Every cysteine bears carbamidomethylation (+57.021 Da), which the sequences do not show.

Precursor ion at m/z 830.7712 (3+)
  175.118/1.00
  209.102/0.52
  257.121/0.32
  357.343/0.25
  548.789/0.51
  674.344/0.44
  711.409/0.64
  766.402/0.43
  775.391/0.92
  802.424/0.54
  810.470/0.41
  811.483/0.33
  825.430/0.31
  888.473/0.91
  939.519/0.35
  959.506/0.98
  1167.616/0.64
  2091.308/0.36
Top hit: IRDALAAVEQQQAHALTAAEVER (90%)
Modifications: none
Formula: C105H176N34O36
Theoretical neutral mass: 2489.2986 Da
Mass error: -2.8 ppm
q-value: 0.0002
Measured neutral mass: 2489.292 Da
Peak assignments:
- 175.118: y1
- 209.102: internal AH
- 257.121: internal QQ
- 548.789: y10++
- 674.344: y6
- 711.409: b7
- 766.402: b14++
- 775.391: y7
- 810.470: b8
- 888.473: y8
- 939.519: b9
- 959.506: y9
- 1167.616: y11

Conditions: The analysed material came from Nitrospira moscoviensis. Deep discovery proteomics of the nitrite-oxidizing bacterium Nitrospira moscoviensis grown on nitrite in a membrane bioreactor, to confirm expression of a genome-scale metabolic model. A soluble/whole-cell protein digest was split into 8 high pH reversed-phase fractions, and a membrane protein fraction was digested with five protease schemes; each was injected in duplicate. Experimental condition: run type: fraction series; strain: M-1; genome: NZ_CP011801.1; material: cells; medium: NOB mineral salts medium with nitrite; setting: membrane bioreactor, steady state; extract: soluble protein fraction, high pH reversed-phase fractionated; fraction: high pH fraction 5. Peptides were produced with trypsin as the protease. The spectra were recorded on Q Exactive.